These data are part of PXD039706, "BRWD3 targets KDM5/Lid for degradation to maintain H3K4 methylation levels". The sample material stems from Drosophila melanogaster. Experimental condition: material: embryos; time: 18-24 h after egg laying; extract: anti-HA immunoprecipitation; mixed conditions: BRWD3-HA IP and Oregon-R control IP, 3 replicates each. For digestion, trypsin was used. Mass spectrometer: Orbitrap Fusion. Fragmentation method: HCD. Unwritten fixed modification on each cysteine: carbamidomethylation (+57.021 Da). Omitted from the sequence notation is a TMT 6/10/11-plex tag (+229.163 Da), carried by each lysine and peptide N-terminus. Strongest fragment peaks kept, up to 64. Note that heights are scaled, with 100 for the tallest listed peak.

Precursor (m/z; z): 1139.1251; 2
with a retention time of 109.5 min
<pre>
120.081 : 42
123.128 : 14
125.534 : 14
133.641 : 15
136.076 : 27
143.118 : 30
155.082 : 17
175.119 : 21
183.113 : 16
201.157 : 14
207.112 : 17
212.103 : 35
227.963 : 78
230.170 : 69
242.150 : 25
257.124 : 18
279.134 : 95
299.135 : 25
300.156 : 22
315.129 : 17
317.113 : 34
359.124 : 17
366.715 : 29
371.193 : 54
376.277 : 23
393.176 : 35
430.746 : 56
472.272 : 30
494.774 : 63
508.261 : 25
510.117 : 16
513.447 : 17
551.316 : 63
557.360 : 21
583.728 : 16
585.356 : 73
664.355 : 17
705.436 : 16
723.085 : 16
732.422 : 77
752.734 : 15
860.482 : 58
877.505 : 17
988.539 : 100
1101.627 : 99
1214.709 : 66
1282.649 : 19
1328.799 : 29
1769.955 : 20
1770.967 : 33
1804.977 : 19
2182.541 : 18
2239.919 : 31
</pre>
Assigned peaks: y2 +PY (279.13); y3 +N (393.18); b3 +AGN (472.27); b4 +L (585.36); b5 +F (732.42); b6 +Q (860.48); b7 +Q (988.54); b8 +L (1101.63); b9 +I (1214.71); a4 (557.36); F immonium (120.08); Y immonium (136.08); cleaved tag (230.17)
Best match: AGNLFQQLILQSGTALNPY, 99%
Modifications: only the fixed ones
Molecular formula: C101[13C]4H166N25[15N]O30
Calculated monoisotopic mass: 2276.2368 Da
Bonds covered: 9 of 18
From protein: Glutactin (Glt, P33438)
Protein's organism: Drosophila melanogaster
Cleavage: one end was not made by the enzyme